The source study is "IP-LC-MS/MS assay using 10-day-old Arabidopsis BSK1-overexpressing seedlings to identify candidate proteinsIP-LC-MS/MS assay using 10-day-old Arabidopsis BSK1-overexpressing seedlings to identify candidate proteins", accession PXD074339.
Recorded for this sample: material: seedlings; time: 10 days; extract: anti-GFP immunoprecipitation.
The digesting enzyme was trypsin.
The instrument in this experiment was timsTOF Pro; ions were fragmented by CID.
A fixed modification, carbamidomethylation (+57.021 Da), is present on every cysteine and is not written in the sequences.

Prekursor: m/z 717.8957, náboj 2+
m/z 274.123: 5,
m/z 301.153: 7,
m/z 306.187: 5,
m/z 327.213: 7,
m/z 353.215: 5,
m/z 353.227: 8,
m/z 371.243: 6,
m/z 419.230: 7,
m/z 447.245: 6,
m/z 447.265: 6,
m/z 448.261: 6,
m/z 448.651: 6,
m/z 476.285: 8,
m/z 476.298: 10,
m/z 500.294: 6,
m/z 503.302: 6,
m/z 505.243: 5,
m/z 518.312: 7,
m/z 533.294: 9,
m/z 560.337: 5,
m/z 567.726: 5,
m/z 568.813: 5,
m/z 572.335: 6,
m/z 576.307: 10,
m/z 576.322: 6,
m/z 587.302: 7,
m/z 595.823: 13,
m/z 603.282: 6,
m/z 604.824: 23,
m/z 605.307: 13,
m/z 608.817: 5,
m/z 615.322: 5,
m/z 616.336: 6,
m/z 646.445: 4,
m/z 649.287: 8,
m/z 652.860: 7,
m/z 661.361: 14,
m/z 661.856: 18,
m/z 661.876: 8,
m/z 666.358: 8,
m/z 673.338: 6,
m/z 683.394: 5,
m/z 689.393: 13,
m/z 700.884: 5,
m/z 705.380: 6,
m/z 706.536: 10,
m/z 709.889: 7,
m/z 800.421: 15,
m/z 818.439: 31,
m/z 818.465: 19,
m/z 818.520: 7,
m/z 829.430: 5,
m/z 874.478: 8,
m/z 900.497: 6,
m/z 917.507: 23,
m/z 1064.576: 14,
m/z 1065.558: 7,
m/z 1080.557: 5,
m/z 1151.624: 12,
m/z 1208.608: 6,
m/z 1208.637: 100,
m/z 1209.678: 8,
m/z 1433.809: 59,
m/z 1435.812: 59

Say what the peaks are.
1208.637  y11
818.439  y7
917.507  y8
604.824  y11(2+)
800.421  y7-H2O
661.361  y12(2+)
1064.576  y9
595.823  y11-H2O(2+)
689.393  y6
1151.624  y10
576.307  y10(2+)
353.227  b4-H2O
518.312  b5
652.860  y12-NH3(2+)
447.265  y4
500.294  b5-H2O
560.337  y5

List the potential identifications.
{"LLGSFVEEIDGKK": "firm, 99%"}

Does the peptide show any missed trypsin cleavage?
1, located after K12.

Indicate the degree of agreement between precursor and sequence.
The deviation from the calculated m/z of 717.8956 is +0.2 ppm.